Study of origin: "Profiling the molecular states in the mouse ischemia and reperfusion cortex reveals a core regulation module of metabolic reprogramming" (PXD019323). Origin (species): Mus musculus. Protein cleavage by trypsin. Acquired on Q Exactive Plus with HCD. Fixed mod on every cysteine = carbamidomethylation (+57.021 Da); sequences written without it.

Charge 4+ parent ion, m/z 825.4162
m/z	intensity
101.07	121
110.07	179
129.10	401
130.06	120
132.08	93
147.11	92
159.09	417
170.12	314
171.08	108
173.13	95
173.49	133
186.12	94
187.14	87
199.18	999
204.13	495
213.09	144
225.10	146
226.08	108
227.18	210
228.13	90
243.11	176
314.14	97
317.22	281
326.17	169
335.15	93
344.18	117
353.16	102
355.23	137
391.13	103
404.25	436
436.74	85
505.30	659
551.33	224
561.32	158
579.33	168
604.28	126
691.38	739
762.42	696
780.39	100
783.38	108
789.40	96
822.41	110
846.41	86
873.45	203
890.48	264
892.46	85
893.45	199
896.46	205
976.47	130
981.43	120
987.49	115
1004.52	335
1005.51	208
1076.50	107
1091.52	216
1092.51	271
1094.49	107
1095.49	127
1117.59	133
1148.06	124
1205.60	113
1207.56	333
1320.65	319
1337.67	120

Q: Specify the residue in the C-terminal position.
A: K, lysine.

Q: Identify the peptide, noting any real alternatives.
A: LIQSHPESAEDLKEK[+86.0368]CTELNQAWTSLGK
Reliability: probable

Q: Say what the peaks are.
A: 199.18 = a2, 691.38 = y6, 762.42 = y7, 505.30 = y5, 204.13 = y2, 404.25 = y4, 159.09 = immonium W, 129.10 = y1-H2O, 1004.52 = y9, 1207.56 = b11, 1320.65 = b12, 317.22 = y3, 890.48 = y8, 551.33 = a5, 1091.52 = b18 2+, 227.18 = b2, 896.46 = b15 2+, 873.45 = y8-NH3, 110.07 = immonium H, 243.11 = internal NQ, 326.17 = internal EK[+86.0368]-H2O, 579.33 = b5, 561.32 = b5-H2O, 225.10 = internal SH, 355.23 = b3, 1117.59 = y10, 976.47 = b16 2+, 604.28 = b11 2+, 1148.06 = b19 2+, 101.07 = immonium Q, 344.18 = internal EK[+86.0368], 987.49 = y9-NH3, 391.13 = internal CTE, 353.16 = internal QSH, 780.39 = b14-H2O 2+, 314.14 = internal NQA, 789.40 = b14 2+, 186.12 = y2-H2O, 335.15 = internal QSH-H2O, 147.11 = y1, 228.13 = internal LN, 846.41 = b21 3+, 892.46 = b8, 436.74 = y8-H2O 2+

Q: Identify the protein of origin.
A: Spectrin alpha chain, non-erythrocytic 1 (Sptan1, P16546), residues 1299 to 1326.